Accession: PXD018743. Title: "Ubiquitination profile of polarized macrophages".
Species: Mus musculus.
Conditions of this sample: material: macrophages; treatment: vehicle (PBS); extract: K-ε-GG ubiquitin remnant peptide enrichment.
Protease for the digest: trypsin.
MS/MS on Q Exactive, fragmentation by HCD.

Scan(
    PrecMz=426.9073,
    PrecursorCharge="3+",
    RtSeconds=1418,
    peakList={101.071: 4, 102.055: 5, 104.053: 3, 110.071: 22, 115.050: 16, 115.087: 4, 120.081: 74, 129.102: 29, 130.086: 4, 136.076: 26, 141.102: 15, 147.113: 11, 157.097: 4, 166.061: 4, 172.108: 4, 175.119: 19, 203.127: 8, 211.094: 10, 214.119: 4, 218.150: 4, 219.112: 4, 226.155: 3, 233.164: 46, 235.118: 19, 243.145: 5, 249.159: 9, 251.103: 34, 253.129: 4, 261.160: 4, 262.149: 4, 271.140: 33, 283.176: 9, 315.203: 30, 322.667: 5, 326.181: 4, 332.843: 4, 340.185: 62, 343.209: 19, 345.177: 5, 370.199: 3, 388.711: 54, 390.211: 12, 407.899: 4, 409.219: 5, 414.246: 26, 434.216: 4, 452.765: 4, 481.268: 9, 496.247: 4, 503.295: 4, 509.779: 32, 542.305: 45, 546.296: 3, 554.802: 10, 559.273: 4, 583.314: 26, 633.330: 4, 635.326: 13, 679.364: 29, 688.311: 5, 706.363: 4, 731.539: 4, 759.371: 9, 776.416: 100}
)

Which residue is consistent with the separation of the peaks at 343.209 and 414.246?
Subtraction gives 71.037, which matches the residue mass of alanine (A) (71.037).

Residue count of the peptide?
10 residues long.

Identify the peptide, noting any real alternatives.
* LFK(+114.04)PHQAPAR (99%)

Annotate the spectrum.
y7 776.416, imm. F 120.081, y6++ 340.185, y7++ 388.711, a2 233.164, y5 542.305, y8++ 509.779, y6 679.364, y4 414.246, y9++ 583.314, imm. H 110.071, y3 343.209, PH internal 235.118, y1 175.119, FK(+114.04) internal 390.211, imm. Q 101.071, PHQA internal 434.216, b2 261.160, b3 503.295, y3++ 172.108, y3-NH3 326.181

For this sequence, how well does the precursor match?
m/z calculated: 426.9070. Resulting error: +0.6 ppm.

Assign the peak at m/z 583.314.
m/z 583.314 = y9++; the last 9 residues (FKPHQAPAR), charge 2+.

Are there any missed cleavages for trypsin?
Missed sites: 0.

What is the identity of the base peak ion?
mz=776.416; ion=y7; description=the last 7 residues (PHQAPAR), charge 1+